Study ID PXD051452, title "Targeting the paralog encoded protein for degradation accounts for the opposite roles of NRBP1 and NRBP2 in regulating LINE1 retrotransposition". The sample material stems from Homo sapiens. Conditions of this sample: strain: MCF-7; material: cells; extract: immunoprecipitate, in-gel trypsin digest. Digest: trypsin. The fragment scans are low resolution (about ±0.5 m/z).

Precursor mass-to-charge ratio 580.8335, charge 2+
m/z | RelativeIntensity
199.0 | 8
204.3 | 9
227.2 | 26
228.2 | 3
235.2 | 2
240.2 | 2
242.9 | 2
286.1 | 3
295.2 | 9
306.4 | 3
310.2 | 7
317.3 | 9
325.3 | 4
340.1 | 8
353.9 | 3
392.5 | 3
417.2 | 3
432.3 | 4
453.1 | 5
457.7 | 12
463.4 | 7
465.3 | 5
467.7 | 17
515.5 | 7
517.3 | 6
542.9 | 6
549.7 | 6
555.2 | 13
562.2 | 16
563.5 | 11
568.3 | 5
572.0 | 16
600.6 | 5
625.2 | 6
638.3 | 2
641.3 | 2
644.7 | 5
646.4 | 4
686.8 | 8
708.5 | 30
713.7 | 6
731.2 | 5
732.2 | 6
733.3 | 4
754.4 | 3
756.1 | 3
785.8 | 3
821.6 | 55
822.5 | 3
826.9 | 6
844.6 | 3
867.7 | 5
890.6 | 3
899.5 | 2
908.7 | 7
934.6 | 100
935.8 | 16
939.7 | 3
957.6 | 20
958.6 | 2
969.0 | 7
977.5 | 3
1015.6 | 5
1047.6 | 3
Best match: ILILEM(ox)DIGK
Posterior probability: 99%
Calculated mass: 1159.6522 Da | Precursor error: +0.2 ppm | Explained intensity: 58% | Bond coverage: 7 of 9 | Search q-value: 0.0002 | Protein: Thyroid receptor-interacting protein 11 (TRIP11, Q15643) | Residues: 1451-1460 | Stretches of unproven order: E5-M6, G9-K10
Annotated peaks: 204.3 -> y2+, 317.3 -> y3+, 432.3 -> y4+, 708.5 -> y6+, 821.6 -> y7+, 934.6 -> y8+, 467.7 -> y8++, 1047.6 -> y9+, 227.2 -> b2+, 340.1 -> b3+, 844.6 -> b7+, 957.6 -> b8+, 562.2 -> y5-NH3+, 939.7 -> b8-H2O+, 199.0 -> a2+, 572.0 -> precursor-H2O++, 822.5 -> y7+ isotope, 958.6 -> b8+ isotope